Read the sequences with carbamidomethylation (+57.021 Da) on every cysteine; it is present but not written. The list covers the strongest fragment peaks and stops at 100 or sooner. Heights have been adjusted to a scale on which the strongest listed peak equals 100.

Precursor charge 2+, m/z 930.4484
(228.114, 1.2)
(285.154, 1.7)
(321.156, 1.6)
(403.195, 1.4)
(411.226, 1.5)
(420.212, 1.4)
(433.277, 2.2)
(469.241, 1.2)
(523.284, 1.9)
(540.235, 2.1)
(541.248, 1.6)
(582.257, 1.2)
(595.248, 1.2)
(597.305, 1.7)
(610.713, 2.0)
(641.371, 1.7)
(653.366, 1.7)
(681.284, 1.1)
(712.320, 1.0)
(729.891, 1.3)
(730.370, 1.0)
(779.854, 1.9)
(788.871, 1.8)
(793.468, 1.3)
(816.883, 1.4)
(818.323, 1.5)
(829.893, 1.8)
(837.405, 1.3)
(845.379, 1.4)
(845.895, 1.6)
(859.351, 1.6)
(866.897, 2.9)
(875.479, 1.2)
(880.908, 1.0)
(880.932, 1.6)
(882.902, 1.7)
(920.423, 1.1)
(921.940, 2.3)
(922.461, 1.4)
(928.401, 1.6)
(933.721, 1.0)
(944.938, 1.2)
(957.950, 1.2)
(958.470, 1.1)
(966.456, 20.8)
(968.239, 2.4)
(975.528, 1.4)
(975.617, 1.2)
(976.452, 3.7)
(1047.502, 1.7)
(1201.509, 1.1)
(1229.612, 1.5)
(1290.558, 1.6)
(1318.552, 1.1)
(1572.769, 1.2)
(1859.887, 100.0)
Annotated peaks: 1859.89 = parent; 921.94 = parent-17^2+; 433.28 = y4; 779.85 = y14-17^2+; 641.37 = y6; 1047.50 = y10; 285.15 = b4; 928.40 = b9; 1290.56 = b13; 816.88 = y15^2+; 875.48 = y8; 1201.51 = b12-18; 712.32 = b7; 880.91 = y17^2+
Matches: {"VAGGYYTTDGFSAHKTGK": "90%"}
PTMs: none; Molecular formula: C83H122N22O27; Monoisotopic mass: 1858.8850 Da; Matched intensity: 59%; Bonds covered: 10 of 17; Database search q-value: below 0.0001; From protein: Vitamin B12 receptor (CCNA_01826, A0A0H3C7I0); Protein positions: 206-223; Organism: Caulobacter vibrioides; Neutral mass: 1858.882 Da; Order taken from the database: A2-G3, Y5-T7, F11-S12, K15-K18

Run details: Sample organism: Caulobacter vibrioides NA1000. Experimental condition: strain: NA1000; material: whole cells. Proteins were cut into peptides with trypsin. Measurements were performed with timsTOF Pro as the instrument.